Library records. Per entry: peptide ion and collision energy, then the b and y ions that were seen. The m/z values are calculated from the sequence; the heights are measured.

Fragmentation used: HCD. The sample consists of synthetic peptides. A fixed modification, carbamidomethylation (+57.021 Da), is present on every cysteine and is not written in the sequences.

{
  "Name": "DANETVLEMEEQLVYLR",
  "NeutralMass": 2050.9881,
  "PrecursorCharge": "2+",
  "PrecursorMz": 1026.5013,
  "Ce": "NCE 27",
  "mz": [175.1190, 187.0713, 288.2030, 301.1143, 430.1569, 451.2664, 531.2045, 550.3348, 630.2729, 663.4188, 743.3570, 791.4774, 872.3996, 876.4478, 920.5200, 1003.4401, 1049.5626, 1180.6030, 1309.6456, 1422.7297, 1521.7981],
  "intensity": [21, 6, 26, 15, 20, 100, 17, 37, 22, 17, 20, 14, 17, 6, 24, 9, 39, 58, 51, 61, 10],
  "label": ["y1", "b2", "y2", "b3", "b4", "y3", "b5", "y4", "b6", "y5", "b7", "y6", "b8", "y14++", "y7", "b9", "y8", "y9", "y10", "y11", "y12"]
}

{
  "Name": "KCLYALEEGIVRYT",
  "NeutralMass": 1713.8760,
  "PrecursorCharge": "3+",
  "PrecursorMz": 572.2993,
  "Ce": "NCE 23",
  "mz": [120.0655, 269.6528, 283.1288, 289.1329, 318.6623, 326.1949, 354.7056, 375.2044, 402.2169, 419.2269, 439.2299, 439.7257, 483.7482, 504.2469, 532.7577, 538.2984, 540.2902, 565.2803, 575.8088, 589.2997, 636.3174, 651.3824, 708.4039, 716.8845, 749.4014, 798.4161, 837.4465, 878.4440, 966.4891, 1007.4866, 1064.5081, 1177.5922],
  "intensity": [9, 1, 13, 1, 2, 9, 6, 8, 6, 9, 36, 20, 8, 14, 19, 100, 4, 9, 5, 5, 56, 23, 83, 31, 58, 13, 42, 40, 12, 7, 26, 3],
  "label": ["y1", "y4++", "y2", "b2", "b5++", "y5++", "y6++", "b6++", "b3", "y7++", "y3", "b7++", "y8++", "b8++", "b9++", "y4", "y9++", "b4", "y10++", "b10++", "b5", "y5", "y6", "b12++", "b6", "b13++", "y7", "b7", "y8", "b8", "b9", "b10"]
}

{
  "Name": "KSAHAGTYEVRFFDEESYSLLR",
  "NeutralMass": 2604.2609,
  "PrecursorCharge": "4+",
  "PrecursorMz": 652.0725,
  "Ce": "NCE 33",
  "mz": [175.1190, 212.6188, 288.2030, 326.1949, 327.1719, 401.2871, 424.2303, 473.2249, 488.3191, 495.2674, 537.2634, 651.3824, 653.3365, 674.3439, 738.4145, 747.8781, 781.3859, 797.3853, 805.3915, 830.9201, 867.4570, 869.9128, 895.4414, 934.4341, 976.9731, 977.9501, 1056.0077, 1091.5262],
  "intensity": [58, 6, 30, 6, 7, 28, 15, 6, 100, 9, 8, 63, 4, 9, 60, 12, 6, 11, 46, 12, 12, 39, 15, 20, 10, 20, 8, 12],
  "label": ["y1", "b4++", "y2", "y5++", "b7++", "y3", "b4", "b9++", "y4", "b5", "b14+++", "y5", "b7", "b12++", "y6", "b13++", "y12++", "y20+++", "b14++", "y13++", "y7", "b15++", "y14++", "b16++", "y15++", "b17++", "y17++", "y18++"]
}

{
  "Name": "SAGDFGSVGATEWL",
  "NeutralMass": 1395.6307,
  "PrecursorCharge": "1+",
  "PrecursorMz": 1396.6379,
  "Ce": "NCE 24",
  "mz": [318.1812, 535.2147, 622.2467, 676.3301, 721.3151, 775.3985, 778.3366, 849.3737, 862.4305, 919.4520, 950.4214, 1066.5204, 1079.4640, 1238.5688, 1265.5433],
  "intensity": [10, 7, 6, 28, 67, 31, 19, 52, 18, 23, 41, 18, 96, 21, 100],
  "label": ["y2", "b6", "b7", "y6", "b8", "y7", "b9", "b10", "y8", "y9", "b11", "y10", "b12", "y12", "b13"]
}

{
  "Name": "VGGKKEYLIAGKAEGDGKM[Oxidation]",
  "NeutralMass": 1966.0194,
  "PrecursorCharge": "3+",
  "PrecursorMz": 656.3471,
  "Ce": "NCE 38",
  "mz": [157.0972, 166.0532, 214.1186, 294.1482, 342.2136, 351.1697, 426.2000, 438.2529, 454.7108, 466.1966, 470.3085, 490.2293, 523.2181, 546.7713, 599.3511, 622.8717, 652.2607, 658.3903, 723.2978, 762.4145, 808.9358, 837.4465, 851.3928, 875.4985, 901.4940, 908.4142, 979.4513, 988.5826, 1059.6198, 1092.5354, 1116.6411],
  "intensity": [15, 100, 5, 15, 11, 37, 9, 15, 9, 6, 13, 12, 29, 5, 14, 6, 17, 12, 41, 23, 7, 6, 8, 51, 9, 22, 28, 21, 15, 9, 11],
  "label": ["b2", "y1", "b3", "y2", "b4", "y3", "y8++", "b8++", "y9++", "y4", "b5", "y10++", "y5", "y11++", "b6", "b12++", "y6", "b13++", "y7", "b7", "b16++", "b17++", "y8", "b8", "b18++", "y9", "y10", "b9", "b10", "y11", "b11"]
}